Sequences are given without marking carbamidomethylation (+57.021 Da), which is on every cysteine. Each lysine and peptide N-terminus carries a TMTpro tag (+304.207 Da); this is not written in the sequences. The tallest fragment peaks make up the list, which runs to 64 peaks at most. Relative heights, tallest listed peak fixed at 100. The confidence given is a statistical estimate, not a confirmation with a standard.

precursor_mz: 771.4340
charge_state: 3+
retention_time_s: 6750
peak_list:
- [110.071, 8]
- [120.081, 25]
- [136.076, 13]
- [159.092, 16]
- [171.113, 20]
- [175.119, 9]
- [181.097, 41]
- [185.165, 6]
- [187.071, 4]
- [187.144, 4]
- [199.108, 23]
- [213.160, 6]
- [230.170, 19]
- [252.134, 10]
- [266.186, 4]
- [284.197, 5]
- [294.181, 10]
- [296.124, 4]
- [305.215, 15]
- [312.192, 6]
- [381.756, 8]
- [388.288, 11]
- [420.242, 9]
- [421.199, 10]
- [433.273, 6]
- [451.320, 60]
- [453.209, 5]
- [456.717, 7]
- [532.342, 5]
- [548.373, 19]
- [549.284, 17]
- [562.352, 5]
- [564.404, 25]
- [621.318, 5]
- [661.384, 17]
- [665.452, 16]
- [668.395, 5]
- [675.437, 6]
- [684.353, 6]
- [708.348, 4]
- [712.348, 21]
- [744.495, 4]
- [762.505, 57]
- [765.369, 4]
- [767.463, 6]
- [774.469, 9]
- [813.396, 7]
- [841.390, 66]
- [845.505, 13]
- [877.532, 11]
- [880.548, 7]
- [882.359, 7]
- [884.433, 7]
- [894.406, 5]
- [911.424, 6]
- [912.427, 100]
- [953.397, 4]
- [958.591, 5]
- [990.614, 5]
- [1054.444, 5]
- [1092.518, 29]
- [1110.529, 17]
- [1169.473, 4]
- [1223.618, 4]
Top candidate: DEYEAPTIVLDPTIK, 99%
Formula: C93[13C]14H172N18[15N]4O33
Monoisotopic mass: 2311.2808 Da
Error: -0.3 ppm
Backbone bonds with an ion: 13 of 14
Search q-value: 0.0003
Organism: Homo sapiens
Residues the ladder does not order: P6-T7
Assigned peaks:
y1: 451.32
y2: 564.40
y3: 665.45
y4: 762.51
y4²⁺: 381.76
y5: 877.53
y6: 990.61
b1: 420.24
b2: 549.28
b3: 712.35
b4: 841.39
b5: 912.43
b7: 1110.53
b8: 1223.62
y4-H2O: 744.50
b7-H2O: 1092.52
a3: 684.35
a4: 813.40
a5: 884.43
internal PT-CO: 171.11
internal PT-H2O: 181.10
internal IV-CO: 185.17
internal PT: 199.11
internal IV: 213.16
internal PTI-H2O: 294.18
internal PTI: 312.19
imm Y: 136.08
intact tag: 305.22

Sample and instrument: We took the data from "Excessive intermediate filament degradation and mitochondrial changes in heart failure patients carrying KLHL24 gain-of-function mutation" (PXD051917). The sample was sourced from Homo sapiens. Cleaved with trypsin. Instrument: Orbitrap Exploris 480 (fragmentation by HCD).